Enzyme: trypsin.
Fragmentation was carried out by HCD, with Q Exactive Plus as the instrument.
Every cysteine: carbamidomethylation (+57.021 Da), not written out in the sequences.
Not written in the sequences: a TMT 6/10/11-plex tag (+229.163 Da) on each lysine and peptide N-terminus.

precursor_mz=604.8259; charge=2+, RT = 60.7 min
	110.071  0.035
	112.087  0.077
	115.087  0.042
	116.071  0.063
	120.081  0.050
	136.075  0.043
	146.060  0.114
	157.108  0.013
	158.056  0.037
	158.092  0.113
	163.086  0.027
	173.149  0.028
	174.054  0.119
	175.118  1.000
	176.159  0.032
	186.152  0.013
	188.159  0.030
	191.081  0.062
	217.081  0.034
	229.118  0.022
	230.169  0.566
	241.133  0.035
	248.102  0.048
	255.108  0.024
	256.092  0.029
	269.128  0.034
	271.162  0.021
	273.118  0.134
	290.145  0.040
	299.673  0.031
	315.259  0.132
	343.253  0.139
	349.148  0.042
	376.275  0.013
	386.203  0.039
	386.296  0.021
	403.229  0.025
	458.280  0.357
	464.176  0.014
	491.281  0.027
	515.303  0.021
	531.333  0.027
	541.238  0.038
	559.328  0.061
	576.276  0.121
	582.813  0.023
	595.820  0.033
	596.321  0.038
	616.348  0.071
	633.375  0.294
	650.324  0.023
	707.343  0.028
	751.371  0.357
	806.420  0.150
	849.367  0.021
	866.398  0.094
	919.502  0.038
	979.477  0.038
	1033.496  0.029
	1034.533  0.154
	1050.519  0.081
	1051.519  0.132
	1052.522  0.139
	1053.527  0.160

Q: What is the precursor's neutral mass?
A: 1207.637 Da, from (m/z − 1.00728) × 2.

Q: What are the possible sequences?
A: IDTGW[Trp->Kynurenin]LDR
Posterior probability: 0.90

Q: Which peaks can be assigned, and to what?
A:
y_1: 175.118
tag ion: 230.169
b_2: 458.280
y_6: 751.371
b_7: 1034.533
b_5: 806.420
b_1: 343.253
y_2-NH3: 273.118
a_1: 315.259
y_4-NH3: 576.276
y_1-NH3: 158.092
y_7: 866.398
Imm-R-NH3: 112.087
b_4: 616.348
b_3: 559.328
int. GW[Trp->Kynurenin]: 248.102
int. TGW[Trp->Kynurenin]: 349.148
y_2: 290.145
y_3-NH3: 386.203
b_6: 919.502
prec-H2O(2+) iso1: 596.321
int. DT: 217.081
prec-H2O(2+): 595.820
a_3: 531.333
y_3: 403.229
y_5: 650.324
int. LD: 229.118
y_7-NH3: 849.367
int. DTGW[Trp->Kynurenin]: 464.176
y_1-H2O: 157.108

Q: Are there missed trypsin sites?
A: Missed sites: 0.